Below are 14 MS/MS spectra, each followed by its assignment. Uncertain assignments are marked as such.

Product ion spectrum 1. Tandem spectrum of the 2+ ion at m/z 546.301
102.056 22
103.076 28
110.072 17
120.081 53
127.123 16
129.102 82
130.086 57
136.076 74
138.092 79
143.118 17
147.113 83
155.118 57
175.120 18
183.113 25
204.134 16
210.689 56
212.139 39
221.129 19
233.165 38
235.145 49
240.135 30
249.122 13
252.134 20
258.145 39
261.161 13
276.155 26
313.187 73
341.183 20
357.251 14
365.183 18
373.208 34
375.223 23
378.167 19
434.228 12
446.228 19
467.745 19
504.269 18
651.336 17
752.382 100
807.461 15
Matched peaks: -
Best candidate: unassigned
Observed mass: 1090.587 Da

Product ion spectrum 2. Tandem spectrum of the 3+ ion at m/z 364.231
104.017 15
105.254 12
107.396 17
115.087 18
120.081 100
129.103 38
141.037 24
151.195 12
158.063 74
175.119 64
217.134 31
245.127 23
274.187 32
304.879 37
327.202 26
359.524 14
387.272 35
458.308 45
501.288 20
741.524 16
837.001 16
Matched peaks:
- imm F, 120.08
- y1, 175.12
- internal PF-CO, 217.13
- internal PF, 245.13
- y2, 274.19
- y3, 387.27
- y4, 458.31
Best candidate: LKPFFALVR
Confidence in the match: 0.90
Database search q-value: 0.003; Protein match: Multidrug resistance ABC transporter ATP-binding/permease protein BmrA (bmrA, O06967); Taxon: Bacillus subtilis; Observed mass: 1089.671 Da

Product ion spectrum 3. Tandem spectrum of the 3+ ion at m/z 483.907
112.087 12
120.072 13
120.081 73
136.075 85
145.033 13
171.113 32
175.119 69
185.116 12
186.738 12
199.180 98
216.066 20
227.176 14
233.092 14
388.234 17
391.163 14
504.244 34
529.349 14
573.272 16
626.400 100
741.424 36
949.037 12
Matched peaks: -
Best candidate: unassigned
Observed mass: 1448.699 Da

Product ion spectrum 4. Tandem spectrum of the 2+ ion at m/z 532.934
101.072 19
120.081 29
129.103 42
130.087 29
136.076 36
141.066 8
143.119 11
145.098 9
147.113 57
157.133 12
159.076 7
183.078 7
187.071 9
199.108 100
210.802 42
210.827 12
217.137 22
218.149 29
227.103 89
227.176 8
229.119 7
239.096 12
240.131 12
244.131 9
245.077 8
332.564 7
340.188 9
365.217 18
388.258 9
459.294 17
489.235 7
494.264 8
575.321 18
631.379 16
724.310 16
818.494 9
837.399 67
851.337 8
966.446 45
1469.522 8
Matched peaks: -
Best candidate: no confident match
Observed mass: 1063.853 Da

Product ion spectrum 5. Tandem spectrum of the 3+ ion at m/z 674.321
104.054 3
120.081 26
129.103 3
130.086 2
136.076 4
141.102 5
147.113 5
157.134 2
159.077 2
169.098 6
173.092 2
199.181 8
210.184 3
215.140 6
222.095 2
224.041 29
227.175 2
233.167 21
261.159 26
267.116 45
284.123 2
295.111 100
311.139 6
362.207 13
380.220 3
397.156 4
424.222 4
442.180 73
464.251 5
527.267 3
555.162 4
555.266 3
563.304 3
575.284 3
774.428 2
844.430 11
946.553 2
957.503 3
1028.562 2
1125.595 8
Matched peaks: -
Best candidate: none found
Observed mass: 2019.941 Da

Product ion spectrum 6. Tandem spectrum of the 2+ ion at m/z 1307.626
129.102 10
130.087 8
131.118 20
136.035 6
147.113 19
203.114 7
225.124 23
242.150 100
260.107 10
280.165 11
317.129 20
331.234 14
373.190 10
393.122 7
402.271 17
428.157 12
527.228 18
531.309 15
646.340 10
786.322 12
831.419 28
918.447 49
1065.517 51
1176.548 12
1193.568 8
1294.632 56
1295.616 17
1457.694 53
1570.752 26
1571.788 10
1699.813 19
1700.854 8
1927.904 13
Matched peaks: -
Best candidate: unidentified
Observed mass: 2613.237 Da

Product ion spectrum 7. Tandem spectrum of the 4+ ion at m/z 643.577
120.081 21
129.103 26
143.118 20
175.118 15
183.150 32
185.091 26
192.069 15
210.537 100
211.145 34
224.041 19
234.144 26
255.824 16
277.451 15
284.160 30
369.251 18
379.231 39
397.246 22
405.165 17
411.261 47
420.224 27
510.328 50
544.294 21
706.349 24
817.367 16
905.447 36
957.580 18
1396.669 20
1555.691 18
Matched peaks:
- y1-H2O, 129.10
- a2, 143.12
- y2, 234.14
- y3, 420.22
- y7, 706.35
- y9, 905.45
Best candidate: AVKEDHVYVNSVDPLAQGGTAWSK
Confidence in the match: 0.60
Observed mass: 2570.279 Da

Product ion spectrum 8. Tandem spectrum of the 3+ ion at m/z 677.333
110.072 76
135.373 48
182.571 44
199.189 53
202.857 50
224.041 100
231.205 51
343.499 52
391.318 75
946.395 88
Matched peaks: -
Best candidate: GYM(ox)ELIDIDKNVM(ox)KESL
Confidence in the match: 0.60
Observed mass: 2028.977 Da

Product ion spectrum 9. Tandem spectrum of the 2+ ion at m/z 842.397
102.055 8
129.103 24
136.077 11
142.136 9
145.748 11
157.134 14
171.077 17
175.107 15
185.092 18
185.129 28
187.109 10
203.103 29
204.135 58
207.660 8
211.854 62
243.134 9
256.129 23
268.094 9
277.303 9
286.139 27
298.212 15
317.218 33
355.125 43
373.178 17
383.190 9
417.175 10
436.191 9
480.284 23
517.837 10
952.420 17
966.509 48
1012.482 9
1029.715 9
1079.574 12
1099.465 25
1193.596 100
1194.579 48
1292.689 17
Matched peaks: -
Best candidate: no reliable match
Observed mass: 1682.779 Da

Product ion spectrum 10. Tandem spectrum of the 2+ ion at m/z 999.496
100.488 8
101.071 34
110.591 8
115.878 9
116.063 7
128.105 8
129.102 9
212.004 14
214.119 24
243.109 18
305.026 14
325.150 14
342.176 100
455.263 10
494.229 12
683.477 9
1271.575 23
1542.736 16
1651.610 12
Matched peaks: -
Best candidate: unassigned
Observed mass: 1996.977 Da

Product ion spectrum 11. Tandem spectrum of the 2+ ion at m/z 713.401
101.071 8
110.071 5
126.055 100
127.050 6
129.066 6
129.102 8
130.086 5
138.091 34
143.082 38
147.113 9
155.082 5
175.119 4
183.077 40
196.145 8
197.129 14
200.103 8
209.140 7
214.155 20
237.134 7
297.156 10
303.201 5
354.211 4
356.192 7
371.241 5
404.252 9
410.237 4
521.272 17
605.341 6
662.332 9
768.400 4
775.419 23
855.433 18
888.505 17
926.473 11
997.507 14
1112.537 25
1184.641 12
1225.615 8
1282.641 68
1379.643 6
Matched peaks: -
Best candidate: unassigned
Observed mass: 1424.787 Da

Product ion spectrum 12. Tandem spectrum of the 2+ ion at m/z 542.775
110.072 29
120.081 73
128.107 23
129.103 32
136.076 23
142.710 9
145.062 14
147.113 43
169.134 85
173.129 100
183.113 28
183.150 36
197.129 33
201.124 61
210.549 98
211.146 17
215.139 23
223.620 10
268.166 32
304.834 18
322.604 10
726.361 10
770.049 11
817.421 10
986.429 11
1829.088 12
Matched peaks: -
Best candidate: no confident match
Observed mass: 1083.535 Da

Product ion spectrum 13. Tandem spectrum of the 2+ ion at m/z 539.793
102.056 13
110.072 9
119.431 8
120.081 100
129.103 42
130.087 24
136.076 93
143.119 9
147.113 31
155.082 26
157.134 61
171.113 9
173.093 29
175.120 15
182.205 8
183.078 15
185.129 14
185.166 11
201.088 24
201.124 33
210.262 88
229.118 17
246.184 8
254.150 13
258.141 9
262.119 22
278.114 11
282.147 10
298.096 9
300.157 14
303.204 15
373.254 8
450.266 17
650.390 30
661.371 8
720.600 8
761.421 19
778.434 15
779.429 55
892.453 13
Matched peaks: -
Best candidate: unidentified
Observed mass: 1077.571 Da

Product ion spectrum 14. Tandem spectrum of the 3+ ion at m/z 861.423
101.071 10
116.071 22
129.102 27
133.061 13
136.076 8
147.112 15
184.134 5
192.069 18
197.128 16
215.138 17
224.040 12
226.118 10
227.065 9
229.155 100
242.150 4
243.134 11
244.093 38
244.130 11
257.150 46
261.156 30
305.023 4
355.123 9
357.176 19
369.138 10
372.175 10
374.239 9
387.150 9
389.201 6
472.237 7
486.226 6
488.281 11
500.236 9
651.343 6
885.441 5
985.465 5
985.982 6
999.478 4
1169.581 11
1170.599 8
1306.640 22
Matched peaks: -
Best candidate: unassigned
Observed mass: 2581.247 Da

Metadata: The analysed material came from Bacillus subtilis subsp. subtilis str. 168. The proteins were cleaved with trypsin. The experiment used Q Exactive as its mass spectrometer.